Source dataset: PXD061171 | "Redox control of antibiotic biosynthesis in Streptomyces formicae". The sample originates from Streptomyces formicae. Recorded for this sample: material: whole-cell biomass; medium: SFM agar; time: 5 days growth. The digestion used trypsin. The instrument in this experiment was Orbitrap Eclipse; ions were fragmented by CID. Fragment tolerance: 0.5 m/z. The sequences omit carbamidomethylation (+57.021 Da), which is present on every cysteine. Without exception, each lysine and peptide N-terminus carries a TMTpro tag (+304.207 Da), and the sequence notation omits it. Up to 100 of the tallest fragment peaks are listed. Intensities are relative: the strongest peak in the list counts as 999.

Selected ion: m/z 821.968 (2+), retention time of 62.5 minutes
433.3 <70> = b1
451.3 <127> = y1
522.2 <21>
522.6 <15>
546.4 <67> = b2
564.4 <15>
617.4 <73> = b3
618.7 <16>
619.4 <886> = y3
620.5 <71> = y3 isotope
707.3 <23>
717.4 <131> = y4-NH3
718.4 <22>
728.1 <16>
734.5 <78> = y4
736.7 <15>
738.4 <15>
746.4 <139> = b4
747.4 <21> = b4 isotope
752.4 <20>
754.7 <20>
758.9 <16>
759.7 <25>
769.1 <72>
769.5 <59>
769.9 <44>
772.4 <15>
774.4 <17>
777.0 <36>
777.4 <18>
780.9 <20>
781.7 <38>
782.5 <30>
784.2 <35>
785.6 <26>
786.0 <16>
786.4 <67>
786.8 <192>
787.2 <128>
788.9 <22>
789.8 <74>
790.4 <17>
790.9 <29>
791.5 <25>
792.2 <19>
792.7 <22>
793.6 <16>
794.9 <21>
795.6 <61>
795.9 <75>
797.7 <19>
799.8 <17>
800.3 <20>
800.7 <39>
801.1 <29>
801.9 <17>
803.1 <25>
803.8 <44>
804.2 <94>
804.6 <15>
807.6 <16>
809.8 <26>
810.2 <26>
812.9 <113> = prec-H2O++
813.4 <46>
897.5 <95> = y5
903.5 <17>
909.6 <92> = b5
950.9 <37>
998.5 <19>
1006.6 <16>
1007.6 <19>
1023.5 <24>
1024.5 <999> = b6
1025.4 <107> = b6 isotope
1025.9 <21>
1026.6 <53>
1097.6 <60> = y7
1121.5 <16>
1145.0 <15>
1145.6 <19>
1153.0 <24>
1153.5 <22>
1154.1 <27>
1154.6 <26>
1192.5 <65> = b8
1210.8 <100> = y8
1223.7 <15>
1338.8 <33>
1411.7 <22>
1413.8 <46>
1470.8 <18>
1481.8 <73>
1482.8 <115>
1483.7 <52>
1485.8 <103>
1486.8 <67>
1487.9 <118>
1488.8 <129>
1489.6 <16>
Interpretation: QLAEYDPAK
Conf.: 99%
Calculated monoisotopic mass: 1641.9223 Da | Share of listed intensity explained: 52% | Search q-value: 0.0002 | Source protein: Oligopeptide ABC transporter, periplasmic oligopeptide-binding protein OppA (KY5_5861c, A0A291QGP2) | Protein's organism: Streptomyces formicae | Observed mass: 1641.921 Da